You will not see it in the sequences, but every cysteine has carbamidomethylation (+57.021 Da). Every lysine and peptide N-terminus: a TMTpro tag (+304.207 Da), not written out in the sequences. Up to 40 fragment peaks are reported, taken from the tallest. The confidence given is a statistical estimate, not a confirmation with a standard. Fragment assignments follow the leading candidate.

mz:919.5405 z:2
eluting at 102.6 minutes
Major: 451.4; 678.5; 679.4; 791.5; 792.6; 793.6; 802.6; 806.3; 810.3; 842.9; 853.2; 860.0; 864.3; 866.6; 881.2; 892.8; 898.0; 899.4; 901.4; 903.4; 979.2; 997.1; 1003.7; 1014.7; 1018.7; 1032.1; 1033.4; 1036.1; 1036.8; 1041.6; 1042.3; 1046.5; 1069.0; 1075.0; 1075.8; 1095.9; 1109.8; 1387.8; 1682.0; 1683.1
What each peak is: [(451.4, "y1"), (899.4, "y5"), (1046.5, "y6"), (679.4, "b4"), (1109.8, "b8"), (1387.8, "b10")]
Rank 1: GVFAIFGLYDK [almost certain]
Mods: only the fixed ones; Chemical formula: C77[13C]14H138N14[15N]4O21; Monoisotopic mass: 1837.0635 Da; Precursor error: +1.6 ppm; Bond coverage: 5 of 10; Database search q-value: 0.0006; Source protein: Glutamate receptor 4 (GRIA4, P48058); Neutral mass: 1837.066 Da; Residues the ladder does not order: G1-A4, G7-L8, Y9-D10

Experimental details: The sample comes from Homo sapiens. Recorded for this sample: material: retina (macular punch inferior to fovea); mixed in multiplex: post-mortem interval 12 h and 18 h, 7 donors; fraction: high pH fraction 50% acetonitrile. The proteins were cleaved with trypsin. Recorded with CID fragmentation (instrument: Orbitrap Eclipse). Fragment tolerance: 0.5 m/z.